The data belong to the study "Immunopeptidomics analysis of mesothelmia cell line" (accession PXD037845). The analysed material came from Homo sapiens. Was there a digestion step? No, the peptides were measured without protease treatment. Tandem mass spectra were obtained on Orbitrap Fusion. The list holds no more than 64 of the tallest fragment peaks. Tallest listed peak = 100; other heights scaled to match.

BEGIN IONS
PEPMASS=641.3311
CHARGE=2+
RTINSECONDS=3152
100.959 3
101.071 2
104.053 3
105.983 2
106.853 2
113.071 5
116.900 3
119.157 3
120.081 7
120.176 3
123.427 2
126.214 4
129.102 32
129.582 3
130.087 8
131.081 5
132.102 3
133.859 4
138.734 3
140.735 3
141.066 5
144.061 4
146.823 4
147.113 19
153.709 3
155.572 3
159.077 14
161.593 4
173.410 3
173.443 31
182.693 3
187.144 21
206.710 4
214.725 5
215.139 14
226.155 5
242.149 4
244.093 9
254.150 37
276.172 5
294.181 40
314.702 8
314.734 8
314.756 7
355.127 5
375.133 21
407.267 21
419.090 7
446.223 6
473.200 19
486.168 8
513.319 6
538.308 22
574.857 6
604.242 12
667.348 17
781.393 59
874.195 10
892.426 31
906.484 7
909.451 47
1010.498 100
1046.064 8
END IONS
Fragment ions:
147.113  y1 +K
294.181  y2 +F
407.267  y3 +I
538.308  y4 +M
667.348  y5 +E
781.393  y6 +N
909.451  y7 +Q
1010.498  y8 +T
159.077  b2 +GT
129.102  y1-H2O
130.087  y1-NH3
276.172  y2-H2O
892.426  y7-NH3
446.223  y7-H2O++
141.066  b2-H2O
254.150  b3-H2O
131.081  a2
187.144  internal TL-CO
215.139  internal TL
244.093  internal NE
375.133  internal NEM
473.200  internal TQNE
101.071  immonium Q
104.053  immonium M
120.081  immonium F
Possible identities:
* GTLTQNEMIFK | 0.99
Mods: none
Elemental formula: C56H92N14O18S
Monoisotopic mass: 1280.6435 Da
Precursor error: +3.3 ppm
Share of listed intensity explained: 73%
Bond coverage: 9 of 10
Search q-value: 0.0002
Neutral mass: 1280.648 Da